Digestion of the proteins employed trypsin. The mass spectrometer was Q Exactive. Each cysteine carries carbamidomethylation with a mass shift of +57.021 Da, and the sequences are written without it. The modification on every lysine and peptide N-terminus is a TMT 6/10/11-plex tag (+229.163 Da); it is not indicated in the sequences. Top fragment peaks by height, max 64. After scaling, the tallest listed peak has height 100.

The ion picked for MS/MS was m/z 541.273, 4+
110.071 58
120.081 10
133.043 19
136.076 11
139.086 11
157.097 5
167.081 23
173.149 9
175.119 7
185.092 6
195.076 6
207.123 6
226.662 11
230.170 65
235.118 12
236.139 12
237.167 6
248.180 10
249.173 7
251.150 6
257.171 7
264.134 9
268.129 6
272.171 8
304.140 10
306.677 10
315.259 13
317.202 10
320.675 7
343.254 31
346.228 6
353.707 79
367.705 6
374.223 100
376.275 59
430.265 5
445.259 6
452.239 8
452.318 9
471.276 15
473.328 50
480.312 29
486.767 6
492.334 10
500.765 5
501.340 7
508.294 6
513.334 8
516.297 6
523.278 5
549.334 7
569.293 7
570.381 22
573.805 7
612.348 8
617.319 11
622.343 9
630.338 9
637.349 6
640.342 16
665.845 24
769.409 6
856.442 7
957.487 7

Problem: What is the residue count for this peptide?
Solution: Number of residues: 19.

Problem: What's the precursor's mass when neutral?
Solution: Multiplying (m/z − 1.00728) by 4 gives a neutral mass of 2161.063 Da.

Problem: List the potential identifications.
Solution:
1. SGPPS[Phospho]PPSTATSFGGPRPR (secure)

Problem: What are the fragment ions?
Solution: 374.223 (b2), 230.170 (whole tag), 665.845 (y13 2+), 471.276 (b3), 617.319 (y12 2+), 120.081 (immonium F), 317.202 (b1), 622.343 (y6-NH3), 272.171 (y2), 957.487 (y9-NH3), 856.442 (y8-NH3), 573.805 (y11 2+), 175.119 (y1), 769.409 (y7-NH3), 637.349 (b5-H3PO4), 346.228 (a2), 508.294 (y4-NH3), 523.278 (y10 2+)

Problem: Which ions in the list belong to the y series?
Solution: y1, y2, y10, y11, y12 and y13.

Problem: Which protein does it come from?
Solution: Helicase SRCAP (SRCAP, Q6ZRS2), residues 1855 to 1873.

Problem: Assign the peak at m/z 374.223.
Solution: That peak, m/z 374.223, is b2: the first 2 residues (SG), charge 1+.

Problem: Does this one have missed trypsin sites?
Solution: None present.